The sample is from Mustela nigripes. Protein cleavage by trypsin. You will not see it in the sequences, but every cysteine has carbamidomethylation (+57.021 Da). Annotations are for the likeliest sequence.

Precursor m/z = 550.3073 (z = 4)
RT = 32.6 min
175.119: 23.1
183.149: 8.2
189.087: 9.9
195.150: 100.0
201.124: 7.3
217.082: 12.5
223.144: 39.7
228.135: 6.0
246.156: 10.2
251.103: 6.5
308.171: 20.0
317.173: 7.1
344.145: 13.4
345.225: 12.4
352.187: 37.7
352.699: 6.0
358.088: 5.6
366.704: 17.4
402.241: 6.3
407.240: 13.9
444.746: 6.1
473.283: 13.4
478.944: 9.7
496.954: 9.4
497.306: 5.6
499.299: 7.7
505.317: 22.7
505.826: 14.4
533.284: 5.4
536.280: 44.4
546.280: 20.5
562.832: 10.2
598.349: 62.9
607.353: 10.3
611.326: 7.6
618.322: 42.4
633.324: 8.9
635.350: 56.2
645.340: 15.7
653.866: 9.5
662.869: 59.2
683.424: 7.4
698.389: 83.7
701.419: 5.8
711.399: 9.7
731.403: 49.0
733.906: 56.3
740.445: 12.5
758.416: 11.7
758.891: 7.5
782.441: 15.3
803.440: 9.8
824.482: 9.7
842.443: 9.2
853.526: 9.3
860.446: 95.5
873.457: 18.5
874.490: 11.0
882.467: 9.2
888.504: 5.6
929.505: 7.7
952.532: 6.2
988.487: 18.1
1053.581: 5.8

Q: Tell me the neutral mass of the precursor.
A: From (m/z − 1.00728) × 4 we get 2197.200 Da.

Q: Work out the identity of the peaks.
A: y13^2 (698.389); y11^2 (598.349); y12^2 (662.869); y14^2 (733.906); b6 (635.350); b5 (536.280); y1 (175.119); y9^2 (505.317); b3 (308.171); b7^2 (366.704); y15^2 (782.441); b4 (407.240); y4 (473.283); y7 (740.445); y3 (345.225); b9 (874.490); a6 (607.353); y10^2 (562.832); y2 (246.156); b8 (803.440); y12-H2O^2 (653.866); y8 (853.526); y6 (683.424); int. QV (228.135)

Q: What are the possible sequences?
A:
* GIHVEVPAAEADRLGPLQVAR (confidence 0.99)

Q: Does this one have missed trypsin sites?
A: 1, after R13.

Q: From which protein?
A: Electron transfer flavoprotein subunit beta (ETFB, M3XQQ4, Mustela putorius), residues 114 to 134 (other genes whose proteins hold it: 1).